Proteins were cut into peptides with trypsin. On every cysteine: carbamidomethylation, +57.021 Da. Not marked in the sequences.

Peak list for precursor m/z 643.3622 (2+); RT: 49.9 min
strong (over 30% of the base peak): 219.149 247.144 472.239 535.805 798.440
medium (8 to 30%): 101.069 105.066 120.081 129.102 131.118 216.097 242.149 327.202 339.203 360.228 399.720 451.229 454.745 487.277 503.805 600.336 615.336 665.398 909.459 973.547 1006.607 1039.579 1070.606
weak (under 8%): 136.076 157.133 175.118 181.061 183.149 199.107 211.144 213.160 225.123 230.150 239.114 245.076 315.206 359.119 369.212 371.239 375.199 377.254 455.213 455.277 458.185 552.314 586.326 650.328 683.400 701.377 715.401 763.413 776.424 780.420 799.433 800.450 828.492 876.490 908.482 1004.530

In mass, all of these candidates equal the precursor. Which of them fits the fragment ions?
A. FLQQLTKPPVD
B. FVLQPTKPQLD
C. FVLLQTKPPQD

FVLQPTKPQLD, option B.

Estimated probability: 99%
Annotated peaks: y4 at 472.239, y5 at 600.336, y6 at 701.377, y7 at 798.440, y7^2+ at 399.720, b2 at 247.144, b3 at 360.228, b9 at 1039.579, y4-NH3 at 455.213, y7-H2O at 780.420, y8-H2O at 908.482, y8-NH3 at 909.459, y8-H2O^2+ at 454.745, a2 at 219.149, int PT at 199.107, int VL at 213.160, int TK at 230.150, int LQ at 242.149, int PTK at 327.202, int LQP at 339.203, int PTKPQ at 552.314, int PTKPQL at 665.398, immonium F at 120.081